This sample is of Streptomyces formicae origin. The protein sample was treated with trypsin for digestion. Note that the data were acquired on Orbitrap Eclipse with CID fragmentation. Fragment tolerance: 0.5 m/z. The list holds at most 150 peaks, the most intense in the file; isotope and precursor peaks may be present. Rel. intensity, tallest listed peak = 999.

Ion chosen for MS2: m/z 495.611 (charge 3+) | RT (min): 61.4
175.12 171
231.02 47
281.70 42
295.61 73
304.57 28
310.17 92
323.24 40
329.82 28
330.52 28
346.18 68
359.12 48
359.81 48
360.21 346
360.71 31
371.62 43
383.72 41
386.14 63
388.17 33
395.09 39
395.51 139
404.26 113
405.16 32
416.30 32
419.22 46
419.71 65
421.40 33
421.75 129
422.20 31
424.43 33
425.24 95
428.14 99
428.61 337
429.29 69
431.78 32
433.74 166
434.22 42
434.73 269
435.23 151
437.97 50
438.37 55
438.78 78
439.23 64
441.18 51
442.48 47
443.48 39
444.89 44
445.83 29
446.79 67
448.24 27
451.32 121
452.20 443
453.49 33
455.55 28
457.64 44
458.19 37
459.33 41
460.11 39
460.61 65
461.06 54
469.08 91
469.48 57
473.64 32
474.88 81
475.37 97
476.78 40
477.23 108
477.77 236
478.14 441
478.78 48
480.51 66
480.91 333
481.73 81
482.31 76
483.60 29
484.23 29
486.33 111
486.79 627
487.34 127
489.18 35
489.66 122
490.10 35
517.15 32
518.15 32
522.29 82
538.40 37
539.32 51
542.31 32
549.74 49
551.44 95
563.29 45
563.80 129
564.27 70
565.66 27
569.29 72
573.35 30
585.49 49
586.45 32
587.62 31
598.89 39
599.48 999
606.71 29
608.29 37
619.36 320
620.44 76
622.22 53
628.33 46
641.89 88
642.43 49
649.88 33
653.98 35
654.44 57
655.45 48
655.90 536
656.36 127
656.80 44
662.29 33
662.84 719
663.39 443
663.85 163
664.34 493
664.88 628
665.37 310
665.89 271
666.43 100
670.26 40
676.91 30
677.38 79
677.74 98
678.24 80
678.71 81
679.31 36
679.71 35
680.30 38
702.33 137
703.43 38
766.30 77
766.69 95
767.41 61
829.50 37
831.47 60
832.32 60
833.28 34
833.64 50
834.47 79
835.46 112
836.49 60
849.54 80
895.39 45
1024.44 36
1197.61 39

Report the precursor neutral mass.
1483.811 Da, calculated as (m/z − 1.00728) × 3.

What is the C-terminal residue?
Arginine, symbol R.

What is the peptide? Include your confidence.
1. [+304.2071]-REEFPYAIR (prob. 99%)

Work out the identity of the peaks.
b7++ = 599.48 | b8++ = 655.90 | b3++ = 360.21 | y5 = 619.36 | y1 = 175.12 | b4++ = 433.74 | b3-NH3 = 702.33 | b6++ = 563.80 | precursor-H2O+++ = 489.66 | y5++ = 310.17 | y4 = 522.29 | y5 M+1 = 620.44 | y7 = 895.39 | b7 = 1197.61 | b3-NH3 M+1 = 703.43 | y8 = 1024.44

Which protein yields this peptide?
Polyribonucleotide nucleotidyltransferase (pnp, A0ABY3WHJ1), residues 442 to 450.

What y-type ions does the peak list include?
y1, y4, y5, y7 and y8.